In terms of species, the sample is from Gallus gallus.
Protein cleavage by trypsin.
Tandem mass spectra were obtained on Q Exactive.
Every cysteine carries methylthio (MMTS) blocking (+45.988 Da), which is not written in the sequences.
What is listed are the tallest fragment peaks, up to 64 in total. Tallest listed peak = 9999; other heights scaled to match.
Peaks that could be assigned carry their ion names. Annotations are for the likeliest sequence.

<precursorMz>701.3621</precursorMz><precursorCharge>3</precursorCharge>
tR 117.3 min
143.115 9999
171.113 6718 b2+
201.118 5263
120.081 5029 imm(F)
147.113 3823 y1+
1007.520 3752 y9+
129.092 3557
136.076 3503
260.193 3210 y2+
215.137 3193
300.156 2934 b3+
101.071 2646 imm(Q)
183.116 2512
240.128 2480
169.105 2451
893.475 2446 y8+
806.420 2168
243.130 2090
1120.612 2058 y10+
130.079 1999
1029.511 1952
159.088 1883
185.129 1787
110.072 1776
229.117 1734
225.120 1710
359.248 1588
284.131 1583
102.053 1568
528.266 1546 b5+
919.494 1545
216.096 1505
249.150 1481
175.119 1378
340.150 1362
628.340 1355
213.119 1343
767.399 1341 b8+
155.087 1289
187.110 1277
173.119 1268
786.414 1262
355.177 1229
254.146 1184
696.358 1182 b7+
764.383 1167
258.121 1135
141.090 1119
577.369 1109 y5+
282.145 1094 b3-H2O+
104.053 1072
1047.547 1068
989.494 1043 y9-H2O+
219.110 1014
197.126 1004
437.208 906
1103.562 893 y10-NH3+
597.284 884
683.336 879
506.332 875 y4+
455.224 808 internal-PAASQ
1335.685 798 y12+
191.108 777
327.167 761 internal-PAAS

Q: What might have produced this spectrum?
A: AVELDPAASQLNSNDAFVLK
Assignment confidence: 99%